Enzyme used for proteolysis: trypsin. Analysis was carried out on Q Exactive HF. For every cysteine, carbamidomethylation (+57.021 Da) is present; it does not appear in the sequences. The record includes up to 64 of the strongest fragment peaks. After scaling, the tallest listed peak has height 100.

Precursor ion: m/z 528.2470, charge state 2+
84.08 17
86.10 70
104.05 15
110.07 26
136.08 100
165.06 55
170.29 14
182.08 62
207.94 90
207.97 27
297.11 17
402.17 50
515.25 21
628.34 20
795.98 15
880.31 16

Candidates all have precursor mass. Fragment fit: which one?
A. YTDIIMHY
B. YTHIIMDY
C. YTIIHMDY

B
Matches (b and y ions) = 1 for A, 5 for B and 3 for C.

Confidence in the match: near certain
What each peak is: 182.08 = y1 | 297.11 = y2 | 402.17 = b3 | 515.25 = b4 | 628.34 = b5 | 86.10 = Imm-L/I | 104.05 = Imm-M | 110.07 = Imm-H | 136.08 = Imm-Y